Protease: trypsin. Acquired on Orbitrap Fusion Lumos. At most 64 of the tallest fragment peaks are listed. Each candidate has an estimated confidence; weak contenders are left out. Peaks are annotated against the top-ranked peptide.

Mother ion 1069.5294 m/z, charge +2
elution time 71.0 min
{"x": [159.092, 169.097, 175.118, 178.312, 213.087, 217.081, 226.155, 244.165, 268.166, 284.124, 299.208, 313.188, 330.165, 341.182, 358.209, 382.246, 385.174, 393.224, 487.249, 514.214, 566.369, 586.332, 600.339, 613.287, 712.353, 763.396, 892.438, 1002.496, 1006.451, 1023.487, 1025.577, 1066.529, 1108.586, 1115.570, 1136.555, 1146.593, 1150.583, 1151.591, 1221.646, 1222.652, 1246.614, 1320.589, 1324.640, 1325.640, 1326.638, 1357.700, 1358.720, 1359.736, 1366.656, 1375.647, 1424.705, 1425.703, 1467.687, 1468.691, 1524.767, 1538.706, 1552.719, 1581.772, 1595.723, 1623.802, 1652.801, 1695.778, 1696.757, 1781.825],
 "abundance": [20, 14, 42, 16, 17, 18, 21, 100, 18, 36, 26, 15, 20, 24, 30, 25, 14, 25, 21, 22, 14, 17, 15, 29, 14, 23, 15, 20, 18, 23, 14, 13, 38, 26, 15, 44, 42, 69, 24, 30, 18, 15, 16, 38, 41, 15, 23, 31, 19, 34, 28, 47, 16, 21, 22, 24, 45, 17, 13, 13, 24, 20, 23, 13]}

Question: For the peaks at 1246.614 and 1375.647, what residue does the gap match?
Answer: The spacing comes out at 129.033. That corresponds to glutamate (E), residue mass 129.043.

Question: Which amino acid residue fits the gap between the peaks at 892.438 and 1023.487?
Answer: The two peaks differ by 131.049; this matches methionine (M), residue mass 131.040.

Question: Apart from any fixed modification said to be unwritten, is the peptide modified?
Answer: No, nothing to report.

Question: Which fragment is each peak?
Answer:
mz,ion
244.17,y2
1552.72,y13
1375.65,b12
358.21,y3
299.21,b3
1115.57,b10
382.25,b4-H2O
1538.71,b13
341.18,y3-NH3
763.40,y6
1023.49,y8
226.16,y2-H2O
487.25,y4
1002.50,b9
159.09,imm. W
1366.66,y11
1006.45,y8-NH3
1246.61,b11
586.33,b5
892.44,y7
1136.56,y9
600.34,y5
169.10,b2-NH3

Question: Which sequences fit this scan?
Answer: KGITWGEETLMEYLENPK [99%]

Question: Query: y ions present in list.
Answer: y2, y3, y4, y5, y6, y7, y8, y9, y11 and y13.

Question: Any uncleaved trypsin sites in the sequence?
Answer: 1, located after K1.

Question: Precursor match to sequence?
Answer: The expected m/z is 1069.5274, making the error +1.9 ppm.

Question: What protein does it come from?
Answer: Cytochrome c (CYCS, P62894, Bos taurus), residues 56 to 73 (shared; other genes: 2).